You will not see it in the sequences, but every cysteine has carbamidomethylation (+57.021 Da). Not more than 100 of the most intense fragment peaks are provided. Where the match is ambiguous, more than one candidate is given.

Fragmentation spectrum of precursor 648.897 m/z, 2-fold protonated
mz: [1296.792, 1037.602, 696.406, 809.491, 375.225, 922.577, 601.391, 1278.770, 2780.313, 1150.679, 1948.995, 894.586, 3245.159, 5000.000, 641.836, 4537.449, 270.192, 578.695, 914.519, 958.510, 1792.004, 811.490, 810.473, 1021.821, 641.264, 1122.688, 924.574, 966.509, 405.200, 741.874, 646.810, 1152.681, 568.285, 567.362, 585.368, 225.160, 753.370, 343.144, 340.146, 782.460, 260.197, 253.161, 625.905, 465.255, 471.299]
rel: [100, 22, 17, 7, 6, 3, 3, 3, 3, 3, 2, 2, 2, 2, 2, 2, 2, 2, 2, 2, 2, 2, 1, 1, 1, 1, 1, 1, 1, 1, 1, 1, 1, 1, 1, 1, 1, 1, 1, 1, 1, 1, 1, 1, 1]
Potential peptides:
1. IRLPSELIDLK | 50%
2. LRLPSELIDLK | 50%
The sequence fits with Ile and with Leu.
Measured neutral mass: 1295.779 Da
What each peak is for the first candidate:
- 260.20: y2
- 270.19: b2
- 375.23: y3
- 567.36: b5
- 601.39: y5
- 696.41: b6
- 809.49: b7
- 914.52: y8
- 922.58: b8
- 1037.60: b9
- 1122.69: a10
- 1150.68: b10
- 1296.79: prec

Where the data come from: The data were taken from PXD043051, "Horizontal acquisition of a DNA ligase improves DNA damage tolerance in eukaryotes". Biological source: Adineta vaga. Experimental condition: material: whole animal soluble protein extract. Peptides were generated by digestion with trypsin. Instrument used: timsTOF Pro.